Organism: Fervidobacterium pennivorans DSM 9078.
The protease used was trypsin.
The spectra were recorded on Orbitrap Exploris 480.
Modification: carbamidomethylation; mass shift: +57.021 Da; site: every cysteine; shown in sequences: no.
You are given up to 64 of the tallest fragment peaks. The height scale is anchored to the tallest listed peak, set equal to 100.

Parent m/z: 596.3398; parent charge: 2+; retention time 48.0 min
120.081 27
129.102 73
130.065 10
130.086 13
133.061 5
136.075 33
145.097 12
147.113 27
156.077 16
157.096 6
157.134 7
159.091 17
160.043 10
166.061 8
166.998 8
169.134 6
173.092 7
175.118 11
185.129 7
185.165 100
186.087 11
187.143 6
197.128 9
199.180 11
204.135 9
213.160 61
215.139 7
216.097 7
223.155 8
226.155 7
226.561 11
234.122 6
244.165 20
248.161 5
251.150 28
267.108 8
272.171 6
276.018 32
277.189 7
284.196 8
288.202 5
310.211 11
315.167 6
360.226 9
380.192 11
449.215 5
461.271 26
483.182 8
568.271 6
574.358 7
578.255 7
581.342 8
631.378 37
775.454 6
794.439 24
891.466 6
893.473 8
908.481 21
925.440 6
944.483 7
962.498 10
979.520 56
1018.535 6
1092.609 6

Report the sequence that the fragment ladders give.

The neutral mass of the precursor (m/z 596.3398, 2+) is 1190.665 Da.

In the y series, reading runs from the C-terminus and begins at water plus a proton (19.018):
y1 147.113: +128.095 = K
y3 360.226: +213.113 = a gap, perhaps G + R, or N + V
y4 461.271: +101.045 = T
y5 574.358: +113.087 = L/I
y6 631.378: +57.020 = G
y7 794.439: +163.061 = Y
y8 908.481: +114.042 = N
y9 979.520: +71.039 = A
y10 1092.609: +113.089 = L/I
Gap from the last y ion to MH+: 99.06 = V

The b-ion series, read from the N-terminus, with a start of 1.007 (one proton):
b2 213.160: +212.153 = a gap, perhaps L/I + V
b3 284.196: +71.036 = A

From these steps alone: VLANYGLT<213.113>K. Each L may be isoleucine.

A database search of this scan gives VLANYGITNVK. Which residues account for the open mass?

The gap of 213.113 is NV, calculated 213.111.
Total: 1190.666 Da calculated, 1190.665 Da from the precursor.

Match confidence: high
Ions assigned: [(147.113, "y(1)+"), (360.226, "y(3)+"), (461.271, "y(4)+"), (574.358, "y(5)+"), (631.378, "y(6)+"), (794.439, "y(7)+"), (908.481, "y(8)+"), (979.520, "y(9)+"), (1092.609, "y(10)+"), (213.160, "b(2)+"), (284.196, "b(3)+"), (129.102, "y(1)-H2O+"), (130.086, "y(1)-NH3+"), (891.466, "y(8)-NH3+"), (962.498, "y(9)-NH3+"), (185.165, "a(2)+"), (157.134, "int(LA-CO)"), (185.129, "int(LA)"), (186.087, "int(AN)"), (187.143, "int(IT-CO)"), (197.128, "int(IT-H2O)"), (215.139, "int(IT)"), (216.097, "int(TN)"), (315.167, "int(TNV)"), (136.075, "Y immonium")]